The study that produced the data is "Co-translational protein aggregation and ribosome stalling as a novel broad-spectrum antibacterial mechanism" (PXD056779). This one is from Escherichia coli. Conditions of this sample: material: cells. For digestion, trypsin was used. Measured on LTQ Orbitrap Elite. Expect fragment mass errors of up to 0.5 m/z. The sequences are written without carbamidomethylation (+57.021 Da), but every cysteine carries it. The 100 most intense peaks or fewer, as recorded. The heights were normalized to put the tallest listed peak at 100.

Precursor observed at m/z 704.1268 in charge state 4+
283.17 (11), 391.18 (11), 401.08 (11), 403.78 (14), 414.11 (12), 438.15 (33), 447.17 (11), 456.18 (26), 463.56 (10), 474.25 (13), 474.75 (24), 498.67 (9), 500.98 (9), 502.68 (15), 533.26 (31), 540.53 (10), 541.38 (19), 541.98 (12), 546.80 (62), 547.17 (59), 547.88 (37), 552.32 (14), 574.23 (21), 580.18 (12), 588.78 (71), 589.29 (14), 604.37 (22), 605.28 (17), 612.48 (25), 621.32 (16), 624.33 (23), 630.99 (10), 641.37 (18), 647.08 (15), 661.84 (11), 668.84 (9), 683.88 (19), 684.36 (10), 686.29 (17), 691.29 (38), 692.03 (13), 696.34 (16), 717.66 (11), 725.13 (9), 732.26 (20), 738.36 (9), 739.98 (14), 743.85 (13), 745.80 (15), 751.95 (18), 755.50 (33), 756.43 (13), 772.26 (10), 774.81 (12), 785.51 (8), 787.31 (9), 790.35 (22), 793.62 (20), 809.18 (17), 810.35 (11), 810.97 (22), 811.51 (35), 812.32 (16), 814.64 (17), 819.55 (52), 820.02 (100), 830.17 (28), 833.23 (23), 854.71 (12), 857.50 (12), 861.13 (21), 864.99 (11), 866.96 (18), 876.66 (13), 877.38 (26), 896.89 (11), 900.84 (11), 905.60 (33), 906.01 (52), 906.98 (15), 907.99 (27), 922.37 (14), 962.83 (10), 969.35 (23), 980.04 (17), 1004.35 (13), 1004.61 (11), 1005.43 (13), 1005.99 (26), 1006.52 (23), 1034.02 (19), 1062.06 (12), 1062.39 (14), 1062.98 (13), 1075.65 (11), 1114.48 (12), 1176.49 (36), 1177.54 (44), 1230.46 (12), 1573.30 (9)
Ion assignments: 588.78 b10^2; 546.80 y16^3; 819.55 y16^2; 691.29 y7; 905.60 y18^2; 533.26 y5; 604.37 y6; 502.68 b8^2; 1062.39 b19^2; 1004.35 b8; 391.18 y3; 787.31 b14^2 or y8-17; 500.98 y10^2
Interpretation: AYVEHYIQGDPDLAKLPVLSAAAPFK
Reliability: 99%
Runners-up: n/a
Mods: none | Mass error: -0.7 ppm | Share of listed intensity explained: 19% | Bond coverage: 7 of 25 | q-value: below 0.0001 | Residues the ladder does not order: A1-Q8, G9-D10, P11-L16, P17-L19, P24-K26